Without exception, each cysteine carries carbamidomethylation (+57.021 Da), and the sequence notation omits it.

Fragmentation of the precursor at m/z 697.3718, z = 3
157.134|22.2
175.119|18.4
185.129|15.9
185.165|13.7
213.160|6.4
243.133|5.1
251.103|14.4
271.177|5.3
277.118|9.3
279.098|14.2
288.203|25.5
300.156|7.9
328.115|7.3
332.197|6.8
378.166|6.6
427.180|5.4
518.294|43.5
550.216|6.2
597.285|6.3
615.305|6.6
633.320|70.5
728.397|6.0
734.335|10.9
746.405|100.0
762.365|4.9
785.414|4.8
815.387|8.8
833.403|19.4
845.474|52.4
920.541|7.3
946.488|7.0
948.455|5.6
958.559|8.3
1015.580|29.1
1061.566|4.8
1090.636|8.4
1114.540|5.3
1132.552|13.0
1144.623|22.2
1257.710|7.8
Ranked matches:
1) ALFEGTDVIEGLVLDTELR, 99%
Precursor error: -0.3 ppm; Matched intensity: 85%; Cleavages seen: 13 of 18; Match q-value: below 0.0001; Protein match: Aminopeptidase N (FRAAL1858, Q0RPM3); Order not fixed by the main ion series: A1-L2, E4-D7, T16-E17
Interpreted peaks: [(157.134, "a2"), (175.119, "y1"), (185.129, "b2"), (185.165, "int VI-CO"), (213.160, "int VI"), (243.133, "int IE"), (271.177, "y2-NH3"), (277.118, "int FE"), (288.203, "y2"), (300.156, "int IEG"), (332.197, "b3"), (518.294, "y4"), (615.305, "y5-H2O"), (633.320, "y5"), (728.397, "y6-H2O"), (734.335, "b7"), (746.405, "y6"), (815.387, "b8-H2O"), (833.403, "b8"), (845.474, "y7"), (946.488, "b9"), (958.559, "y8"), (1015.580, "y9"), (1114.540, "b11-H2O"), (1132.552, "b11"), (1144.623, "y10"), (1257.710, "y11")]

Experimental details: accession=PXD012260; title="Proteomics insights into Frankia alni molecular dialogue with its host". The sample material stems from Frankia alni ACN14a. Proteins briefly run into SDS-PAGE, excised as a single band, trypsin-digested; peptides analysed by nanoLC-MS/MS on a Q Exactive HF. Sample conditions: strain: ACN14a. Digestion of the proteins employed trypsin.